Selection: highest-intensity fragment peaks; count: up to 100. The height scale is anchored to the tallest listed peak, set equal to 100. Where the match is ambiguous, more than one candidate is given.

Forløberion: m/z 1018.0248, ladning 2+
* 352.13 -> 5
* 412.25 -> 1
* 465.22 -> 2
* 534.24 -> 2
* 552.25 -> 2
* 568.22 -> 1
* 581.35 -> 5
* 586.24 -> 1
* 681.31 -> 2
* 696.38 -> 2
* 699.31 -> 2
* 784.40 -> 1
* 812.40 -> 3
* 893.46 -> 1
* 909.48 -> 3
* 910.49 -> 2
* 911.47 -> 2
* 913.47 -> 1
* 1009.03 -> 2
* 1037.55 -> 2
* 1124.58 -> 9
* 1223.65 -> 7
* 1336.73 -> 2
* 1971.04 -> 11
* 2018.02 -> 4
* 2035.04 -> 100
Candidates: {"M(+15.99)GFLSFLVSQNVDGLHVR": 0.99}
Molecular formula: C91H143N25O26S | Precursor error: -0.3 ppm | Matched intensity: 88% | Residues the ladder does not order: M1-F3, N11-V12, G14-R18
Fragment ions: 2035.04: precursor; 1124.58: y10; 1223.65: y11; 352.13: b3; 581.35: y5; 909.48: y8; 812.40: b7; 696.38: y6; 911.47: b8; 1009.03: precursor-H2O²⁺; 699.31: b6; 681.31: b6-H2O; 465.22: b4; 552.25: b5; 1037.55: y9; 1336.73: y12; 534.24: b5-H2O; 893.46: b8-H2O; 784.40: a7

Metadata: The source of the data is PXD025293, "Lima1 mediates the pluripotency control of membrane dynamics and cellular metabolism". The biological source of the sample is Mus musculus. Sample details: treatment: proximity-dependent biotinylation of Lima1 interactors; extract: anti-biotin antibody enrichment of biotinylated peptides. The digestion used trypsin. These spectra were measured on timsTOF Pro. Processing: isotope clusters collapsed and converted to charge 1; other peaks left as measured.